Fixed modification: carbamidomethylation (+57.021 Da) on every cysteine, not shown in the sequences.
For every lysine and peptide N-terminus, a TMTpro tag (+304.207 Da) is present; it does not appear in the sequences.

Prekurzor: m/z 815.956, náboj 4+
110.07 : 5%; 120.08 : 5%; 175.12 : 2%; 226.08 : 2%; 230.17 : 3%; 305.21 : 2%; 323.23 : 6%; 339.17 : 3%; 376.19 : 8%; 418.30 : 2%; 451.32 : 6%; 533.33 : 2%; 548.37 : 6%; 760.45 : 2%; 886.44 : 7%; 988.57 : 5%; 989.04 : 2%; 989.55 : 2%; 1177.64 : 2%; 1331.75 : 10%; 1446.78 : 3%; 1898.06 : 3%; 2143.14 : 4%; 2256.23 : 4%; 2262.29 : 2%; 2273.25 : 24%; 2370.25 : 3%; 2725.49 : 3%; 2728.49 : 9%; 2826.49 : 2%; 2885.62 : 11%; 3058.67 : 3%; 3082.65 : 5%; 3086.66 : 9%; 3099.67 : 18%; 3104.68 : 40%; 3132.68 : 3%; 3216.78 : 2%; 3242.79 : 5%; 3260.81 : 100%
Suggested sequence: IDLNLDISPQRPRPTLQLPLANDGGSR - fairly confident, 90%
PTMs: only the fixed ones; Chemical formula: C135[13C]7H239N41[15N]2O44; Intensity explained: 57%; Species: Rattus norvegicus; Measured neutral mass: 3259.795 Da; Order not fixed by the main ion series: L3-N4, L5-D6, I7-Q17, P19-D23, G24-S26
Marked peaks:
- 175.12: y1
- 305.21: whole tag
- 376.19: y4
- 418.30: b1
- 533.33: b2
- 760.45: b4
- 886.44: y9
- 988.57: b6
- 2143.14: y20-NH3
- 2256.23: y21-NH3
- 2262.29: b17
- 2273.25: y21
- 2370.25: y22-H2O
- 2728.49: y25
- 2826.49: y26-NH3
- 2885.62: b23
- 3260.81: prec

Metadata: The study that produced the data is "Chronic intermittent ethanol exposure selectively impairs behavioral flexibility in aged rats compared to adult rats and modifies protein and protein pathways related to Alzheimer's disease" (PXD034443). Sample origin: Rattus norvegicus. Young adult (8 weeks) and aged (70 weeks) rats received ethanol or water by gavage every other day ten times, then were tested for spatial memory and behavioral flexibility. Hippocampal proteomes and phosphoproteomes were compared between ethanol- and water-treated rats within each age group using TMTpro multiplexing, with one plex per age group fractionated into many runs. Sample conditions: material: hippocampus; time: young adult (8 weeks old at start); tmt mix: ethanol gavage and water gavage rats; fraction: 11. The enzyme used for digestion was trypsin. The measurements were made on Q Exactive HF.